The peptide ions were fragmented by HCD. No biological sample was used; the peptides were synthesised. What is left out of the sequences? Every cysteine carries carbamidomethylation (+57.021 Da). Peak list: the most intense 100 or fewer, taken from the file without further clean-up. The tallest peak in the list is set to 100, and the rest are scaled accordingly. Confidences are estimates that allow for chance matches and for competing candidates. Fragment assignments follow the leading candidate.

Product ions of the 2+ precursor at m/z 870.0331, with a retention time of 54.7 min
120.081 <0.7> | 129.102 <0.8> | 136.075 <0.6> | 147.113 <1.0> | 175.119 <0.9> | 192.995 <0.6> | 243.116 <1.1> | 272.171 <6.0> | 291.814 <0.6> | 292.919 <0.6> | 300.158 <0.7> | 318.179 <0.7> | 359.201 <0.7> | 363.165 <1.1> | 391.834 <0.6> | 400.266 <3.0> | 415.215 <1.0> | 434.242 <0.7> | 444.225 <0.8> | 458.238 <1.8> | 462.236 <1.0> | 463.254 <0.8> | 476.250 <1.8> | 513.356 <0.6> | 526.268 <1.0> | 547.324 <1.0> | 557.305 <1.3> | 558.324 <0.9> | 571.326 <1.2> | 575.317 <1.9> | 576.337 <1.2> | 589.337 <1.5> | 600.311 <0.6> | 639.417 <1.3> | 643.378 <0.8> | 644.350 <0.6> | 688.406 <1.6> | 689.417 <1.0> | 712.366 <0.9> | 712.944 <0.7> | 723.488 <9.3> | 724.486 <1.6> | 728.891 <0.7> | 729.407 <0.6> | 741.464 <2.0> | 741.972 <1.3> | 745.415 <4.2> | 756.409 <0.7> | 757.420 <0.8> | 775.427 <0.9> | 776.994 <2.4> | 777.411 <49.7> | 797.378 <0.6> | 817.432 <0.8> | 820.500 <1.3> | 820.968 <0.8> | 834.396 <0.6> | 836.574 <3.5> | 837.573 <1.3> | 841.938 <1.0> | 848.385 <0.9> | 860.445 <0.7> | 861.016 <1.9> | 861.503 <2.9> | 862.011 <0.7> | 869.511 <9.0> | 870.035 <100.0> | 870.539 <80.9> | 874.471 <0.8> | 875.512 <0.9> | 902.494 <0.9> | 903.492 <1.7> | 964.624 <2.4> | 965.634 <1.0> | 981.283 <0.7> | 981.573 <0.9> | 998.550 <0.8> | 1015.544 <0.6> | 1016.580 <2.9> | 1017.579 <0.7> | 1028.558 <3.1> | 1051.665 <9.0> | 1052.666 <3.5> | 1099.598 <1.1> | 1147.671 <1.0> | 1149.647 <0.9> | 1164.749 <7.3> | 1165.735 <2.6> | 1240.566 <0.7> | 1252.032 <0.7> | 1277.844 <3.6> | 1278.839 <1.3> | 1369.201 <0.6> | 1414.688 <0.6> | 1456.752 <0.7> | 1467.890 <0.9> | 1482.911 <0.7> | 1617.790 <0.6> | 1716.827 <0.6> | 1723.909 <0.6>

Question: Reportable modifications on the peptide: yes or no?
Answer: No modification to report.

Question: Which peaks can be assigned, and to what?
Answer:
m/z 175.119: y1 +R
m/z 272.171: y2 +P
m/z 400.266: y3 +K
m/z 513.356: y4 +L
m/z 723.488: y6 +PI
m/z 836.574: y7 +L
m/z 964.624: y8 +Q
m/z 1051.665: y9 +S
m/z 1164.749: y10 +L
m/z 1277.844: y11 +L
m/z 639.417: y11(2+)
m/z 712.944: y12(2+) +F
m/z 741.464: y13(2+) +G
m/z 776.994: y14(2+) +A
m/z 820.500: y15(2+) +S
m/z 462.236: b5
m/z 575.317: b6 +L
m/z 688.406: b7 +L
m/z 775.427: b8 +S
m/z 903.492: b9 +Q
m/z 1016.580: b10 +L
m/z 1467.890: b14
m/z 444.225: b5-18
m/z 557.305: b6-18
m/z 757.420: b8-18
m/z 434.242: a5
m/z 547.324: a6
m/z 861.016: parent-18(2+)
m/z 870.035: parent(2+)
m/z 318.179: int GFL
m/z 363.165: int SAGF
m/z 120.081: immonium F
m/z 724.486: y6 iso1
m/z 741.972: y13(2+) iso1
m/z 837.573: y7 iso1
m/z 870.539: parent(2+) iso1
m/z 965.634: y8 iso1
m/z 1017.579: b10 iso1
m/z 1052.666: y9 iso1
m/z 1278.839: y11 iso1

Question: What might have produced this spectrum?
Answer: VSAGFLLSQLPILKPR
Confidence in the match: firm
Other candidates: none close

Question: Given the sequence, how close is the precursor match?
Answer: The mass error is +0.6 ppm, as the calculated m/z is 870.0325.

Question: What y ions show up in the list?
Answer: y1, y2, y3, y4, y6, y7, y8, y9, y10, y11, y12, y13, y14 and y15.

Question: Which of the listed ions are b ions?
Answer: b5, b6, b7, b8, b9, b10 and b14.

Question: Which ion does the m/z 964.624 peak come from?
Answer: What appears at m/z 964.624 is y8, namely the last 8 residues (QLPILKPR), charge 1+.